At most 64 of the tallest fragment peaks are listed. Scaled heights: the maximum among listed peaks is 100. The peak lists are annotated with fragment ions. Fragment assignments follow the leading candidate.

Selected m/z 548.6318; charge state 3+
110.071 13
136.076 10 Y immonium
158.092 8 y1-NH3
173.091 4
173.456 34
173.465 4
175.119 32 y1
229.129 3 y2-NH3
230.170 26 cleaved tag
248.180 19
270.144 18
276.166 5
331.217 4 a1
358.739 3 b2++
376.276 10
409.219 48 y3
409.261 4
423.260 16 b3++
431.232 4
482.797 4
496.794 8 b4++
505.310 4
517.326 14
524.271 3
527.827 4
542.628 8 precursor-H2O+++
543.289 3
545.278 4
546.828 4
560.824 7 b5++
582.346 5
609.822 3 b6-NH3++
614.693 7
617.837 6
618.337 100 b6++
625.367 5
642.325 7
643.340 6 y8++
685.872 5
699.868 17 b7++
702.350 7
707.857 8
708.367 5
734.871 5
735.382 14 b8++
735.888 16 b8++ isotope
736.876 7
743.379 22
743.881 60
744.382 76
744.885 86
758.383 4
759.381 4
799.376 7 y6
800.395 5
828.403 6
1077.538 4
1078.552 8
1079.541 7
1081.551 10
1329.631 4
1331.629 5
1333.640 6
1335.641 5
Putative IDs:
#1 [TMT6plex]-EK[TMT6plex]EFQDYAR [confident, 99%]
Mods: a TMT 6/10/11-plex tag on the N-terminus and a TMT 6/10/11-plex tag on K2 | Chemical formula: C68[13C]8H116N16[15N]2O22 | Calculated mass: 1642.8721 Da | Error: +0.9 ppm | Protein match: Cilia- and flagella- associated protein 210 (CFAP210, Q0VFZ6) | Residues: 468-476 | Organism: Homo sapiens | Neutral mass: 1642.874 Da | Order not shown by the fragments: none

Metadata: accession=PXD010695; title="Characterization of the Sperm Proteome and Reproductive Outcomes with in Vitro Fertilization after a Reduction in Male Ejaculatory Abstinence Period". Species sampled: Homo sapiens. The sample: material: sperm from semen; clinical group: normal. The sample was digested using trypsin. The peptide ions were fragmented by HCD; the mass spectrometer was Orbitrap Fusion.